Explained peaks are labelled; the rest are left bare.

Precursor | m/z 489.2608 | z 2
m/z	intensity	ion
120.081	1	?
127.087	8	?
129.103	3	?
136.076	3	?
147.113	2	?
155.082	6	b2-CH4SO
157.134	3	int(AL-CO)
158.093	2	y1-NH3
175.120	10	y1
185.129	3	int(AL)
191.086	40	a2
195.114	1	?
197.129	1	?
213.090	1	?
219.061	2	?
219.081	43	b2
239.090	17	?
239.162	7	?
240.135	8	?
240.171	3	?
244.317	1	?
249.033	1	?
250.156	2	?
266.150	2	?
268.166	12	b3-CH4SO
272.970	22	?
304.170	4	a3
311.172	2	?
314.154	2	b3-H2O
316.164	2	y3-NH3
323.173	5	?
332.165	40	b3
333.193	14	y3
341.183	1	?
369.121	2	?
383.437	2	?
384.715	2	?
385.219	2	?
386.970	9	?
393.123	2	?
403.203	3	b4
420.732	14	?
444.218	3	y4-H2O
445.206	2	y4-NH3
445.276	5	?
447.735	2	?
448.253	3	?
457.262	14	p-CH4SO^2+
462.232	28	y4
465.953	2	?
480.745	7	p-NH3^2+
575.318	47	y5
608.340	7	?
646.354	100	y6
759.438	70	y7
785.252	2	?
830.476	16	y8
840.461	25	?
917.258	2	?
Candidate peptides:
1. M[Oxidation]ALALESAR (prob. 0.99)
Error: +6.0 ppm
Taxon: Homo sapiens
Measured neutral mass: 976.507 Da
Residues the ladder does not order: S7-A8

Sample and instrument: Sample from Homo sapiens. Fragmentation: HCD.